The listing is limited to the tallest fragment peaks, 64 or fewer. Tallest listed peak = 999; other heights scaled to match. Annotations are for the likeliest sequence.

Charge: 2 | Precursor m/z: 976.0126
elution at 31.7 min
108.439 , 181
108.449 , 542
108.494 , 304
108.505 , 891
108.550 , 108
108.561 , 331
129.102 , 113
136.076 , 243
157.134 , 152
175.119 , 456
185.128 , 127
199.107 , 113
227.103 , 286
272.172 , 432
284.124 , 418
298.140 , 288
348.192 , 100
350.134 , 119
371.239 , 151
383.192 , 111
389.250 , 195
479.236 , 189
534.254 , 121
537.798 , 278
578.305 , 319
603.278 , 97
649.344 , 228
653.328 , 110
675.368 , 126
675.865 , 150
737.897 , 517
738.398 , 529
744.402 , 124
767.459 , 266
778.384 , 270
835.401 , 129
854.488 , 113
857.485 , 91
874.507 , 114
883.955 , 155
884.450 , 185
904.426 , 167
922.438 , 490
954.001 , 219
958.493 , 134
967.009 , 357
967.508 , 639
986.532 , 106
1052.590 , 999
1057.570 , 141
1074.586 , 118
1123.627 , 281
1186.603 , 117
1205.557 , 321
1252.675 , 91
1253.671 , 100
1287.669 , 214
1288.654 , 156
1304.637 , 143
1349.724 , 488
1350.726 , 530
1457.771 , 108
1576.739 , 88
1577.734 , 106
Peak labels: 175.119: y1, 389.250: y3, 874.507: y7, 1074.586: y9, 537.798: y9^2, 737.897: y13^2, 883.955: y15^2, 185.128: b2, 348.192: b3, 534.254: b5, 371.239: y3-H2O, 744.402: y6-NH3, 857.485: y7-NH3, 986.532: y8-NH3, 1057.570: y9-NH3, 1186.603: y10-NH3, 1457.771: y13-NH3, 157.134: a2, 967.009: precursor-H2O^2, 967.508: precursor-NH3^2, 350.134: internal YEG, 136.076: imm. Y, 738.398: y13^2 iso1, 884.450: y15^2 iso1
What it could be:
#1 AIYEGLTEAEISREITR 0.99
Modifications: none | Formula: C84H139N23O30 | Matched intensity: 33% | Source protein: Glutamine amidotransferase class-II (Amuc_0458, B2UNI4) | Neutral mass: 1950.011 Da | Order not shown by the fragments: A1-I2, L6-E8, A9-E10, I11-E14, I15-T16
Further peaks fit a co-eluting peptide: HGGNIVAEGSPADVASNPEAPTSPWLVPR, 3+, precursor 975.82. Ions: 272.172: y2, 479.236: b5, 578.305: b6, 649.344: b7, 767.459: y6, 778.384: b8, 835.401: b9, 854.488: y7, 922.438: b10, 1052.590: y9, 1123.627: y10, 1205.557: b13, 1252.675: y11, 1349.724: y12, 1576.739: b17

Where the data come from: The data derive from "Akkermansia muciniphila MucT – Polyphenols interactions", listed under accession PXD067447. The biological source of the sample is Akkermansia muciniphila ATCC BAA-835. Sample details: strain: MucT (ATCC BAA-835); material: cells; medium: basal medium; treatment: vehicle control; time: 12 h. Enzymatic digestion was performed using trypsin. The instrument in this experiment was Orbitrap Exploris 480; ions were fragmented by HCD.